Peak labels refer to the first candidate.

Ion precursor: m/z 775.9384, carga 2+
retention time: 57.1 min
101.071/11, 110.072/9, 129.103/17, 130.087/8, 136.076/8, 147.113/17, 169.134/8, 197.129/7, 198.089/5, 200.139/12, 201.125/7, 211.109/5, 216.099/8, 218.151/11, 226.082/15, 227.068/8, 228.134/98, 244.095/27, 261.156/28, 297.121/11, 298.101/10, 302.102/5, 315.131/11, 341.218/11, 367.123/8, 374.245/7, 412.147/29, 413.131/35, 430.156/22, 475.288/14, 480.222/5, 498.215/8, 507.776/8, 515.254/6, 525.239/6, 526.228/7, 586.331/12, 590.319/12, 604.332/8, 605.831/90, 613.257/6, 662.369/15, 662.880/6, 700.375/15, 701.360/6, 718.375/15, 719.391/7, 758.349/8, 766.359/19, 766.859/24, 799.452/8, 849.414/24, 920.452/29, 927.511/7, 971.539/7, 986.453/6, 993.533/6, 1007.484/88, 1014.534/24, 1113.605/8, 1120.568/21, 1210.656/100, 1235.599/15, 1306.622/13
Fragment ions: 147.11: y1 +K, 218.15: y2 +A, 586.33: y5 +PRD, 700.38: y6 +N, 799.45: y7 +V, 927.51: y8 +Q, 1014.53: y9 +S, 507.78: y9++, 1113.61: y10 +V, 1210.66: y11 +P, 605.83: y11++, 662.37: y12++ +I, 719.39: y13++ +N, 228.13: b2 +LN, 341.22: b3 +I, 129.10: y1-H2O, 130.09: y1-NH3, 201.13: y2-NH3, 211.11: b2-NH3, 200.14: a2, 169.13: int. PV-CO, 197.13: int. PV, 198.09: int. SQ-H2O, 216.10: int. SQ, 101.07: immonium Q
Proposed peptide: LNIPVSQVNPRDAK
P(correct): 99%
Modified residues: none | Mass error: +3.0 ppm | Cleavages seen: 11 of 13 | Taxon: Mus musculus

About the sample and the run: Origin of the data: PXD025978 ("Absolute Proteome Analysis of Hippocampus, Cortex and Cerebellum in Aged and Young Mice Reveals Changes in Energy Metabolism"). The sample is from Mus musculus. Protein digestion was performed with trypsin. MS/MS on Q Exactive HF, fragmentation by HCD.